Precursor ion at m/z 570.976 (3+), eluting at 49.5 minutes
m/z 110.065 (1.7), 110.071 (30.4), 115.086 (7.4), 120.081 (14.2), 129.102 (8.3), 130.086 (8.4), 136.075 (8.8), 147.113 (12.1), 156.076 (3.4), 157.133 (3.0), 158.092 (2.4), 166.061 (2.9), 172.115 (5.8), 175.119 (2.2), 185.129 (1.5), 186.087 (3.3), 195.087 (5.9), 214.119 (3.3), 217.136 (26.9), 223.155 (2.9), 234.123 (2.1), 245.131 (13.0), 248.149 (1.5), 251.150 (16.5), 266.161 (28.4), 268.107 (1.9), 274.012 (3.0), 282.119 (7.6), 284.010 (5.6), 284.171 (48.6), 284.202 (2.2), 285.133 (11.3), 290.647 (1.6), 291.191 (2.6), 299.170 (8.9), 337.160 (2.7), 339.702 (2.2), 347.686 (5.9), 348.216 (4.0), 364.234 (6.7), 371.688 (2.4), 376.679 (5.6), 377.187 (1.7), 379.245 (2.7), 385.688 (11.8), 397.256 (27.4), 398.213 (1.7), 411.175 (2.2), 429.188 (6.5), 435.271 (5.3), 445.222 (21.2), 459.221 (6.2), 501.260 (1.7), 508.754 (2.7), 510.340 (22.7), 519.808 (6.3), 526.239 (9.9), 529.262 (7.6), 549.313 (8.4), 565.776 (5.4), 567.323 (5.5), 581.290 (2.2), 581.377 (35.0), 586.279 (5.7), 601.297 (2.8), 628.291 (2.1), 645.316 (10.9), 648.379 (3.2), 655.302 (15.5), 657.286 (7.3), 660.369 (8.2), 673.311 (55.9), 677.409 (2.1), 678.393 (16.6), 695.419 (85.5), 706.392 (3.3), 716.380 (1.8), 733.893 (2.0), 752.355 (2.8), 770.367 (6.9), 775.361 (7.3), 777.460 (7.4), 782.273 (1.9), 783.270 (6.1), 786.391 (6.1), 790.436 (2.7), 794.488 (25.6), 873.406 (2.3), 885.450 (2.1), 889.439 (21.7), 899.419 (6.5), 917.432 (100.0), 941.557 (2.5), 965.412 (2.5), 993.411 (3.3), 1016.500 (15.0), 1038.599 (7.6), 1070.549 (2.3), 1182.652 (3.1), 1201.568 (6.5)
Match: MLFHGSPFVNAIIHK [almost certain]
Monoisotopic mass: 1709.9076 Da
Intensity explained: 83%
Bond coverage: 14 of 14
Order not shown by the fragments: none
Fragment assignments: 917.432 -> b8 | 695.419 -> y6 | 673.311 -> b6 | 284.171 -> y2 | 581.377 -> y5 | 110.071 -> imm H | 266.161 -> y2-H2O | 397.256 -> y3 | 217.136 -> a2 | 794.488 -> y7 | 510.340 -> y4 | 889.439 -> a8 | 678.393 -> y6-NH3 | 251.150 -> int(IH) | 655.302 -> b6-H2O | 1016.500 -> b9 | 120.081 -> imm F | 245.131 -> b2 | 147.113 -> y1 | 385.688 -> b7^2 | 285.133 -> int(FH) | 645.316 -> a6 | 299.170 -> int(NAI) | 130.086 -> y1-NH3 | 129.102 -> y1-H2O | 660.369 -> y12^2 | 529.262 -> b4 | 1038.599 -> y9 | 282.119 -> int(HGS) | 777.460 -> y7-NH3 | 770.367 -> b7 | 364.234 -> int(IIH) | 899.419 -> b8-H2O | 429.188 -> int(FHGS) | 519.808 -> y9^2 | 459.221 -> b8^2 | 195.087 -> int(HG) | 586.279 -> b5 | 376.679 -> b7-H2O^2 | 565.776 -> b10^2 | 435.271 -> int(AIIH) | 348.216 -> y6^2 | 186.087 -> int(NA) | 214.119 -> int(VN) | 1182.652 -> y11 | 157.133 -> int(AI-CO) | 223.155 -> int(IH-CO) | 752.355 -> b7-H2O | 601.297 -> b11^2 | 379.245 -> y3-H2O | 508.754 -> b9^2 | 337.160 -> b6^2 | 790.436 -> y14^2 | 291.191 -> y5^2 | 941.557 -> y8 | 158.092 -> int(NA-CO) | 339.702 -> y6-NH3^2 | 733.893 -> y13^2 | 501.260 -> a4 | 185.129 -> int(AI)

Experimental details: The biological source of the sample is Homo sapiens. Enzyme: trypsin. Precursors were fragmented using HCD.